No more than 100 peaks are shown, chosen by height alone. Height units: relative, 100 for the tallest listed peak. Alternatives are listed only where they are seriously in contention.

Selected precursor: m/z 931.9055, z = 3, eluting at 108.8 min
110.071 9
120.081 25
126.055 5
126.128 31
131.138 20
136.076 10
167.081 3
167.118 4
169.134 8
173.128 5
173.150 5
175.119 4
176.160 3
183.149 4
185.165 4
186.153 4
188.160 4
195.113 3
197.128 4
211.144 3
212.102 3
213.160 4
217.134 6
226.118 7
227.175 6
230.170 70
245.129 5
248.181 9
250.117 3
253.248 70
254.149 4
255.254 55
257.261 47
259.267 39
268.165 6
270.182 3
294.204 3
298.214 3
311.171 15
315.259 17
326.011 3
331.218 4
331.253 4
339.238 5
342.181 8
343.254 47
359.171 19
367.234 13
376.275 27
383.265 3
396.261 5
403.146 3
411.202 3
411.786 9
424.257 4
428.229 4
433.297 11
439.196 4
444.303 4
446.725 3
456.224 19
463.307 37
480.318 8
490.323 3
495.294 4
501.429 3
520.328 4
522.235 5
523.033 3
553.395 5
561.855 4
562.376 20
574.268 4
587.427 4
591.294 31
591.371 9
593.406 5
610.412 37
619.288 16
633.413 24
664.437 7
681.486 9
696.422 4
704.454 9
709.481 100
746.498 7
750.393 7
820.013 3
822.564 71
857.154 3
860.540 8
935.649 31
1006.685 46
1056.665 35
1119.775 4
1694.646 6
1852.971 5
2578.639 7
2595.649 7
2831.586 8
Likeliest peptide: [TMT6plex]-IPLGVILAIPPFNYPVNLAVSK[TMT6plex] (99%)
Modified residues: a TMT 6/10/11-plex tag on the N-terminus and a TMT 6/10/11-plex tag on K22; Chemical formula: C130[13C]8H223N27[15N]2O31; Mass error: -1.0 ppm; Matched intensity: 64%; Bond coverage: 15 of 21; Taxon: Pisum sativum; Neutral mass: 2792.695 Da; Order not shown by the fragments: P2-L3, P10-Y14, P15-V16
Peak labels:
mz,ion
120.081,immonium F
126.128,reporter ion
131.138,reporter ion
136.076,immonium Y
167.118,internal PP-CO
169.134,internal PV-CO
183.149,internal PL-CO
185.165,internal VI-CO
195.113,internal PP
197.128,internal PV
211.144,internal PL
213.160,internal VI
217.134,internal PF-CO
227.175,internal IL
230.170,whole tag
245.129,internal PF
268.165,internal PLG
270.182,internal LGV
298.214,internal ILA
311.171,internal PVN
315.259,a1
342.181,internal PPF
343.254,b1
359.171,internal PFN
367.234,internal PLGV
376.275,y1
383.265,internal LGVI
424.257,internal PVNL
456.224,internal PPFN
463.307,y2
480.318,internal PLGVI
495.294,internal PVNLA
522.235,internal PFNY
553.395,b3
562.376,y3
593.406,internal PLGVIL
610.412,b4
619.288,internal PPFNY
633.413,y4
681.486,a5
709.481,b5
746.498,y5
822.564,b6
860.540,y6
935.649,b7
1006.685,b8
1056.665,y8
1119.775,b9

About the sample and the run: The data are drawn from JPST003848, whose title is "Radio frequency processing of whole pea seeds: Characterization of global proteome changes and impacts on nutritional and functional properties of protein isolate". Sample: Lathyrus oleraceus subsp. oleraceus. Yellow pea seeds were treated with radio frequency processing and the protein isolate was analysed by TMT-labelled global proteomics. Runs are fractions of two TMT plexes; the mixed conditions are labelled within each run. Experimental condition: material: seed protein isolate. The enzyme used for digestion was trypsin. The measurements were made on Q Exactive.